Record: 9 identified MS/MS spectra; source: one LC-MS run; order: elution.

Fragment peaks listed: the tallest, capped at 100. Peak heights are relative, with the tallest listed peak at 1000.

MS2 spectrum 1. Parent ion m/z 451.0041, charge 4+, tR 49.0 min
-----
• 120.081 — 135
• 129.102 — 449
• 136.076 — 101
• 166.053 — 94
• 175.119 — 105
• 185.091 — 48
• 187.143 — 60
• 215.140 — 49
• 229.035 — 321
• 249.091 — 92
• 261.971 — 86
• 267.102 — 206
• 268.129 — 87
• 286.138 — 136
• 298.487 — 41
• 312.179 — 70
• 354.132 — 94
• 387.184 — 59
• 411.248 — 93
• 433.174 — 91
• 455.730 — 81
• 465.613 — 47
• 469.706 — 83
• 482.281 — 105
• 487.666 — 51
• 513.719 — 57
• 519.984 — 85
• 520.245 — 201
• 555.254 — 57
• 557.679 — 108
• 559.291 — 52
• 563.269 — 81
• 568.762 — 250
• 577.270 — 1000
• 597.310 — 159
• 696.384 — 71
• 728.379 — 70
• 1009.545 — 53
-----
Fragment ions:
* 175.12 = y1 +R
* 312.18 = y2 +H
* 411.25 = y3 +V
* 482.28 = y4 +A
* 597.31 = y5 +D
* 696.38 = y6 +V
* 1009.55 = y9 +ELA
* 120.08 = imm. F
Candidate sequences: {"KTLSSKFELAVDAVHR": "highly likely, 90%"}
Chemical formula: C80H133N23O24
Explained intensity: 16%
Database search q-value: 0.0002
From protein: Ataxin-2-like protein (ATXN2L, Q8WWM7)
Location: 150-165
Measured neutral mass: 1799.987 Da

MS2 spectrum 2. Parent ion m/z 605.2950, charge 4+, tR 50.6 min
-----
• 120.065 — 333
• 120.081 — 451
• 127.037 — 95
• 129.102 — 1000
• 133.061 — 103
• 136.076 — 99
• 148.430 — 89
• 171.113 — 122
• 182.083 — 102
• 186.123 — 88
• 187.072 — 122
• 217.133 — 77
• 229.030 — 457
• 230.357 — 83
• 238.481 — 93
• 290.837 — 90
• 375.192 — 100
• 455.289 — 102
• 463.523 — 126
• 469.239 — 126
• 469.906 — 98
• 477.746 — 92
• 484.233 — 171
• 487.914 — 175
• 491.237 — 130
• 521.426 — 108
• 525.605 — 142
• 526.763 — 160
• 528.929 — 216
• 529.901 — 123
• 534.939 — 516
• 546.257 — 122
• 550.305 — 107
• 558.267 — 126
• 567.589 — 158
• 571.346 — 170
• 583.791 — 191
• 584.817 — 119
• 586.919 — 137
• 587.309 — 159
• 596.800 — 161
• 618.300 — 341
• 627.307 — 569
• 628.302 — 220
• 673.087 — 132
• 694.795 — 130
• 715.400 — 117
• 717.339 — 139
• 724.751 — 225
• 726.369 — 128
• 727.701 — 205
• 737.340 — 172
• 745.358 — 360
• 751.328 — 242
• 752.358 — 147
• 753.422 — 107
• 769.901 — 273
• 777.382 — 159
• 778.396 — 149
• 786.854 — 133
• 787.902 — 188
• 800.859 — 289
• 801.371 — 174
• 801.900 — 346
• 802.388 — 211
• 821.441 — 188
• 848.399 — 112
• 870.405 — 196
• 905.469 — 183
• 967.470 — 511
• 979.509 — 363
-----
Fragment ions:
* 120.07 = y1 +T
* 870.41 = y7
* 967.47 = y8 +P
* 484.23 = y8++
* 455.29 = b4
* 217.13 = b6+++ +GH
* 526.76 = b9++ +M(+15.99)QQ
* 583.79 = b11++ +GG
* 627.31 = b12++ +S
* 726.37 = b14++ +PT
* 778.40 = b7-H2O
* 618.30 = b12-H2O++
* 717.34 = b14-H2O++
* 120.08 = imm. F
Candidate sequences: {"KNVLGHM(+15.99)QQGGSPTPFDRNFAT": "highly likely, 90%"}
Chemical formula: C104H160N32O33S
Explained intensity: 25%
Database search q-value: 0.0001
From protein: ATP-dependent 6-phosphofructokinase, muscle type (PFKM, P08237)
Location: 656-677
Measured neutral mass: 2417.151 Da

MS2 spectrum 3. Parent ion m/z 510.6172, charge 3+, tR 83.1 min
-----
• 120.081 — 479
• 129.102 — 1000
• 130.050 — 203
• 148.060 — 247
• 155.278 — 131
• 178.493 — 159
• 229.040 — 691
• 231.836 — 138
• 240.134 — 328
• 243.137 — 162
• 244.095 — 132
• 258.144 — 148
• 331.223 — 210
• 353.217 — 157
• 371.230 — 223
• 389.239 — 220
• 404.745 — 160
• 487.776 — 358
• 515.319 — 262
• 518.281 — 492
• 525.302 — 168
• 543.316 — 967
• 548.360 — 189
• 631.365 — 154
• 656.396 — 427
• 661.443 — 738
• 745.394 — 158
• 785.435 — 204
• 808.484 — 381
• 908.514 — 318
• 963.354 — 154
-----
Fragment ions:
* 148.06 = y1 +E
* 389.24 = y3 +KI
* 518.28 = y4 +E
* 631.37 = y5 +L
* 543.32 = b5
* 656.40 = b6 +L
* 785.44 = b7 +E
* 130.05 = y1-H2O
* 243.14 = y2-H2O
* 371.23 = y3-H2O
* 525.30 = b5-H2O
* 515.32 = a5
Candidate sequences: {"KVDSLLENLEKIE": "almost certain, 99%"}
Chemical formula: C67H116N16O24
Explained intensity: 38%
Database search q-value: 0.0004
Measured neutral mass: 1528.830 Da

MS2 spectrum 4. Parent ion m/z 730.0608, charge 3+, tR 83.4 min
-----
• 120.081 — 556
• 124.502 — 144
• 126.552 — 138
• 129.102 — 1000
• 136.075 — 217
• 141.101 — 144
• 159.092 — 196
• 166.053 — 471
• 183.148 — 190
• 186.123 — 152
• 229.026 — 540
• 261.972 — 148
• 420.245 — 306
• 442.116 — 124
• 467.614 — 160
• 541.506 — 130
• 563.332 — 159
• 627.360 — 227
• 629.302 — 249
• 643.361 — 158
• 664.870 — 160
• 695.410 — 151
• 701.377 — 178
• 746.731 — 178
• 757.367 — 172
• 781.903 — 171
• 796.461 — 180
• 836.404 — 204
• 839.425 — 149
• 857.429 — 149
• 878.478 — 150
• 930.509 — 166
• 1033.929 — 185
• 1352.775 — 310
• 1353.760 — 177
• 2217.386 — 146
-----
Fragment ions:
* 166.05 = y1 +M(+15.99)
* 836.40 = y7
* 695.41 = b7
* 796.46 = b8 +T
* 627.36 = b12++
* 1352.78 = b13 +V
* 141.10 = b3-H2O++
* 120.08 = imm. F
Candidate sequences: {"KAVGPEITKTDLVPAFQNLM(+15.99)": "highly likely, 90%"}
Chemical formula: C98H162N24O30S
Explained intensity: 27%
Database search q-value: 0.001
From protein: Serine/threonine-protein phosphatase 2A 65 kDa regulatory subunit A alpha isoform (PPP2R1A, P30153)
Location: 272-291
Measured neutral mass: 2187.161 Da

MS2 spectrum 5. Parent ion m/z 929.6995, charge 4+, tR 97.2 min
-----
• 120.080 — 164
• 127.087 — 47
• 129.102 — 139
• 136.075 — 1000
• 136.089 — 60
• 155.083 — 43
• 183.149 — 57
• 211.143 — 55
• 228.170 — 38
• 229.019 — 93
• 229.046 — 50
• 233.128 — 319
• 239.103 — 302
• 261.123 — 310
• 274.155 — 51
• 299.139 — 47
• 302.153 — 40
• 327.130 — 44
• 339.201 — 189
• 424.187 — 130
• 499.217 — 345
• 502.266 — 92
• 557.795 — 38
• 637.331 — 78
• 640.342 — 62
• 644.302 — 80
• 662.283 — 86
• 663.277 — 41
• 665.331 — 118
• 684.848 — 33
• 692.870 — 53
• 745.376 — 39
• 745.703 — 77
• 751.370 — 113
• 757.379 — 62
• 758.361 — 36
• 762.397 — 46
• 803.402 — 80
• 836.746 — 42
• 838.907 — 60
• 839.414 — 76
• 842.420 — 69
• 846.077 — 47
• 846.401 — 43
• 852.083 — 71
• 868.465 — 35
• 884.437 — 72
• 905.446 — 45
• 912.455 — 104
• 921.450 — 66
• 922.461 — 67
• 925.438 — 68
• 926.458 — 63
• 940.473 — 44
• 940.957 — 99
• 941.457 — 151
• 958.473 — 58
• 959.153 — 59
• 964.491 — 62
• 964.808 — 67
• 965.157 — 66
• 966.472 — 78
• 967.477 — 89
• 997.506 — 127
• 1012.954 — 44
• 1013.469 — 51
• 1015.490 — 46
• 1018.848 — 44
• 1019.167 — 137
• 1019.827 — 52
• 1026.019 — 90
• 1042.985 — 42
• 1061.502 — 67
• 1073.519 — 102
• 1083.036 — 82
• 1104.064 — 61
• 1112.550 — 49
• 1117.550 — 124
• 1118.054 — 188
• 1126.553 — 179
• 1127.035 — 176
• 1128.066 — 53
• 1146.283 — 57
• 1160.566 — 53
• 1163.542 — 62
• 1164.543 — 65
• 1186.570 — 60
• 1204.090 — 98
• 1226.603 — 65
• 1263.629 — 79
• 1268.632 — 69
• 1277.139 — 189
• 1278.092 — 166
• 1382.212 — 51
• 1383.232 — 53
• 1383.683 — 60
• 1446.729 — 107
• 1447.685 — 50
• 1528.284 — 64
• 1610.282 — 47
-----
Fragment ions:
* 239.10 = y2 +YG
* 499.22 = y4 +PY
* 662.28 = y5 +Y
* 1163.54 = y9
* 644.30 = b5
* 557.80 = b9++
* 692.87 = b12++ +GNV
* 757.38 = b13++ +E
* 838.91 = b14++ +Y
* 912.46 = b15++ +F
* 940.96 = b16++ +G
* 997.51 = b17++ +L
* 665.33 = b17+++
* 1026.02 = b18++ +G
* 1083.04 = b19++ +N
* 1126.55 = b20++ +S
* 751.37 = b20+++
* 1277.14 = b23++ +PGF
* 1382.21 = b25++ +PL
* 964.49 = b26+++ +Q
* 1018.85 = b27+++ +Y
* 1447.69 = y12-NH3
* 1268.63 = b11-NH3
* 1117.55 = b20-H2O++
* 1118.05 = b20-NH3++
* 925.44 = precursor-NH3++++
* 127.09 = int(PG-CO)
* 155.08 = int(PG)
* 183.15 = int(PL-CO)
* 211.14 = int(PL)
* 228.17 = int(KV)
* 233.13 = int(YP-CO)
* 261.12 = int(YP)
* 302.15 = int(PGF)
* 339.20 = int(PLQ)
* 424.19 = int(YYP)
* 502.27 = int(PLQY)
* 640.34 = int(PGFPLQ)
* 120.08 = imm. F
* 136.08 = imm. Y
* 839.41 = b14++ isotope
* 941.46 = b16++ isotope
* 1164.54 = y9 isotope
Candidate sequences: {"KRDEDKDKVGNVEYFGLGNSPGFPLQYYPYYG": "almost certain, 99%"}
Chemical formula: C172H243N41O52
Explained intensity: 60%
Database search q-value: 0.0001
From protein: Sodium/potassium-transporting ATPase subunit beta-1 (ATP1B1, P05026)
Location: 216-247
Measured neutral mass: 3714.769 Da

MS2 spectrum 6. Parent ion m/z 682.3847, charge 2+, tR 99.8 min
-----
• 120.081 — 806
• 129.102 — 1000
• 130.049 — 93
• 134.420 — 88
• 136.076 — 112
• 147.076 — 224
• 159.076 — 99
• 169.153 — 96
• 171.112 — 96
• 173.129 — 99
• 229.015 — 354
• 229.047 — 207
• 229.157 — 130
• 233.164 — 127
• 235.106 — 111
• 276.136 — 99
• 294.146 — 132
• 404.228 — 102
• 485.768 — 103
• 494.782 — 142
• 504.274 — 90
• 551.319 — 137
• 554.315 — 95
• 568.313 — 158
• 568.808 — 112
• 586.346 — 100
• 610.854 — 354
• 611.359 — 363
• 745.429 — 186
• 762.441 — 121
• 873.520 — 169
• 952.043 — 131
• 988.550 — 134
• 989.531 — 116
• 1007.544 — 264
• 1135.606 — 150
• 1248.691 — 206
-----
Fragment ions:
* 229.16 = y2 +LP
* 554.32 = y9++
* 404.23 = b4
* 745.43 = b7 +LDL
* 873.52 = b8 +K
* 988.55 = b9 +D
* 494.78 = b9++
* 1135.61 = b10 +F
* 568.31 = b10++
* 1248.69 = b11 +L
* 485.77 = b9-H2O++
* 276.14 = int(AGF)
* 120.08 = imm. F
Candidate sequences: {"KAGFLDLKDFLP": "almost certain, 99%"}
Chemical formula: C66H102N14O17
Explained intensity: 35%
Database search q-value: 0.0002
From protein: Talin-1 (TLN1, Q9Y490)
Location: 256-267
Measured neutral mass: 1362.755 Da

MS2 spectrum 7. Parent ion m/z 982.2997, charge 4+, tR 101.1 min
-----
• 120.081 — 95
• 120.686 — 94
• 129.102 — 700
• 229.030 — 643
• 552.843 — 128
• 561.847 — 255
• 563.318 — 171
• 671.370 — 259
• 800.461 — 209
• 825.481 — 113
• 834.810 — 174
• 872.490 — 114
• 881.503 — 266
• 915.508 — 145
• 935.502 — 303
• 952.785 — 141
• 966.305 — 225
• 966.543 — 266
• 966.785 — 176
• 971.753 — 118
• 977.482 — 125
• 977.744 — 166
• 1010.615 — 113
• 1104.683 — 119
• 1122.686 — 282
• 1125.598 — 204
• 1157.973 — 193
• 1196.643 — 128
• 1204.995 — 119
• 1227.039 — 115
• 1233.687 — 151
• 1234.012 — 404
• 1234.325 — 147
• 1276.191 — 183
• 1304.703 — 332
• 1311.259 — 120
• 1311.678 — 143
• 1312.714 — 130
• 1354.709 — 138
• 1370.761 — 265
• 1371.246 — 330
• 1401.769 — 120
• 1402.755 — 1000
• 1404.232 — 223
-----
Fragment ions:
* 800.46 = y7
* 563.32 = y10++ +PID
* 1311.68 = y12 +GE
* 1276.19 = y23++
* 1304.70 = y24++ +G
* 1402.76 = y26++ +PV
* 935.50 = y26+++
* 1233.69 = y35+++
* 671.37 = b7
* 881.50 = b9 +PI
* 1122.69 = b11 +KI
* 561.85 = b11++
* 834.81 = b24+++
* 872.49 = b25+++ +I
* 1104.68 = b11-H2O
* 552.84 = b11-H2O++
* 966.31 = precursor-CH4SO++++
* 1234.01 = y35+++ isotope
Candidate sequences: {"KVLDSGAPIKIPVGPETLGRIM(+15.99)NVIGEPIDERGPIKT": "highly likely, 90%"}
Chemical formula: C174H297N47O53S
Explained intensity: 48%
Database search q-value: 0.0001
From protein: ATP synthase F(1) complex subunit beta, mitochondrial (ATP5F1B, P06576)
Location: 124-160
Measured neutral mass: 3925.170 Da

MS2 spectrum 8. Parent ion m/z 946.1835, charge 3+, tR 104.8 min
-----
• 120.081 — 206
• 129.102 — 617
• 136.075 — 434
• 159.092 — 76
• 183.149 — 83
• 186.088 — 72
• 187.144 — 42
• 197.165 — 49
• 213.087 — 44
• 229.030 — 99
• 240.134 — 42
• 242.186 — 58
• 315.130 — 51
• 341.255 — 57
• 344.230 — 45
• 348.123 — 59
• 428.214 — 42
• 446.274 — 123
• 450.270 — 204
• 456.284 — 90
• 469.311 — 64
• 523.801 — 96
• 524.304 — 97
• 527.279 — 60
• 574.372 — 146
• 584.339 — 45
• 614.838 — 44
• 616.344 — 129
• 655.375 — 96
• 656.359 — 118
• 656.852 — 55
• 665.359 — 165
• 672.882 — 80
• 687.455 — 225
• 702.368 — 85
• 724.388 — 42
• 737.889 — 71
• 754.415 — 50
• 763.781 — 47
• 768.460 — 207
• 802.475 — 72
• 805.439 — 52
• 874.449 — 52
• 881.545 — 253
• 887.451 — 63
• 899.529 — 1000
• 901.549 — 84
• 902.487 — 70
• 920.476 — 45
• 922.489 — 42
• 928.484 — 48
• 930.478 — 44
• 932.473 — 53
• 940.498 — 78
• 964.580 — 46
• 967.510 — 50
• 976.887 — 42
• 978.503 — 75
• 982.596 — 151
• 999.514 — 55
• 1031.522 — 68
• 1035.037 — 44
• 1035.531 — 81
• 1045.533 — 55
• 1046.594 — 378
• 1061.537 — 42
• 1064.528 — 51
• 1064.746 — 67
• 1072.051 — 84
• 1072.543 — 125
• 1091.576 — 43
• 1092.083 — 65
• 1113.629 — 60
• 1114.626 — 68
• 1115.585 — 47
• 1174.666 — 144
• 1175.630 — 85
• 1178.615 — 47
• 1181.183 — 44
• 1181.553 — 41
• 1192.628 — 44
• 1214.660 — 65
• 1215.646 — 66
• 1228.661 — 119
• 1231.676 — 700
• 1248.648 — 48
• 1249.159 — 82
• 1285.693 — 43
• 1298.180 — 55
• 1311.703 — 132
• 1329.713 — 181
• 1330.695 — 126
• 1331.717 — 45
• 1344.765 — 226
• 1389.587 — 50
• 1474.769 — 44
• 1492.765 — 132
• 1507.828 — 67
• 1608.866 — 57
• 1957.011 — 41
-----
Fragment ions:
* 446.27 = y4
* 574.37 = y5 +K
* 687.46 = y6 +I
* 344.23 = y6++
* 802.48 = y7 +D
* 899.53 = y8 +P
* 450.27 = y8++
* 1046.59 = y9 +F
* 523.80 = y9++
* 1174.67 = y10 +Q
* 1231.68 = y11 +G
* 616.34 = y11++
* 1344.77 = y12 +L
* 672.88 = y12++
* 1507.83 = y13 +Y
* 754.42 = y13++
* 1608.87 = y14 +T
* 978.50 = y17++ +TMD
* 1035.04 = y18++ +L
* 1091.58 = y19++ +L
* 1248.65 = y22++ +DQA
* 1298.18 = y23++ +V
* 242.19 = b2 +KL
* 341.26 = b3 +V
* 456.28 = b4 +D
* 584.34 = b5 +Q
* 655.38 = b6 +A
* 768.46 = b7 +L
* 881.55 = b8 +L
* 982.60 = b9 +T
* 1113.63 = b10 +M
* 1228.66 = b11 +D
* 614.84 = b11++
* 1329.71 = b12 +T
* 665.36 = b12++
* 1492.77 = b13 +Y
* 1214.66 = y11-NH3
* 964.58 = b9-H2O
* 1311.70 = b12-H2O
* 656.36 = b12-H2O++
* 656.85 = b12-NH3++
* 1474.77 = b13-H2O
* 737.89 = b13-H2O++
* 887.45 = b16-NH3++
* 940.50 = precursor-NH3+++
* 186.09 = int(GQ)
* 213.09 = int(PD)
* 315.13 = int(DQA)
* 348.12 = int(TMD)
* 428.21 = int(DQAL)
* 120.08 = imm. F
* 136.08 = imm. Y
* 524.30 = y9++ isotope
* 1035.53 = y18++ isotope
* 1092.08 = y19++ isotope
* 1114.63 = b10 isotope
* 1249.16 = y22++ isotope
Candidate sequences: {"KLVDQALLTMDTYLGQFPDIKSRIA": "almost certain, 99%"}
Chemical formula: C128H210N32O38S
Explained intensity: 71%
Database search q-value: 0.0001
From protein: Myc box-dependent-interacting protein 1 (BIN1, O00499)
Location: 117-141
Measured neutral mass: 2835.529 Da

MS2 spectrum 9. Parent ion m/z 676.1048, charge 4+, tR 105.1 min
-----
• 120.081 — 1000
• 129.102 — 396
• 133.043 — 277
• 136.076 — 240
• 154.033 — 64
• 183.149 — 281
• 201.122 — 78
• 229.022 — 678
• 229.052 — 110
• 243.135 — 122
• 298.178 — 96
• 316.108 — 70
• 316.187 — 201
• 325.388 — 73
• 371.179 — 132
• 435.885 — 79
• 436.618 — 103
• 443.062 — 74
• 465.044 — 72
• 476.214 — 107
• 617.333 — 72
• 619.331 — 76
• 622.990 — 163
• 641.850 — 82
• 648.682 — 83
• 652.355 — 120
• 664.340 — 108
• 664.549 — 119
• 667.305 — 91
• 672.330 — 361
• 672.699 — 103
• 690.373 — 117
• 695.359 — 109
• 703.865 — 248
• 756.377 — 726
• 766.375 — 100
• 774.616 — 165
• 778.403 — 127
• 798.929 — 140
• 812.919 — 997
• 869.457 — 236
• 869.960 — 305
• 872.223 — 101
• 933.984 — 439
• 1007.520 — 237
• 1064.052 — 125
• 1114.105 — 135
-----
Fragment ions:
* 316.19 = y3 +PLS
* 476.21 = y4 +C(+57.02)
* 129.10 = b2++ +KK
* 672.33 = b11++
* 756.38 = b13++ +PA
* 812.92 = b14++ +L
* 869.46 = b15++ +L
* 933.98 = b16++ +E
* 622.99 = b16+++
* 1007.52 = b17++ +F
* 1064.05 = b18++ +L
* 201.12 = y2-H2O
* 298.18 = y3-H2O
* 695.36 = b6-H2O
* 243.14 = int(LE)
* 120.08 = imm. F
* 133.04 = imm. C(cam)
* 869.96 = b15++ isotope
Candidate sequences: {"KKTEEPPRDFDPALLEFLVC(+57.02)PLS": "highly likely, 90%"}
Chemical formula: C123H193N29O37S
Explained intensity: 60%
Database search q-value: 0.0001
From protein: Protein preY, mitochondrial (PYURF, Q96I23)
Location: 41-63
Measured neutral mass: 2700.390 Da

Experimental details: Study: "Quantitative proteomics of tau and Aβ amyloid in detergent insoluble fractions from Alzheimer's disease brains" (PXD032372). Organism of origin: Homo sapiens. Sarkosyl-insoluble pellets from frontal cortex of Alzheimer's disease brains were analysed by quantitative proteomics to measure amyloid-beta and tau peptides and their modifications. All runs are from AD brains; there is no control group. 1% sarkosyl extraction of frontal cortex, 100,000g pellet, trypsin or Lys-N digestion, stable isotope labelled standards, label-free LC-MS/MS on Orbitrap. Conditions of this sample: material: frontal cortex; clinical group: Alzheimer's disease. Cleavage enzyme: Lys-N. The fragmentation method was HCD, and the measurements were made on Orbitrap Eclipse.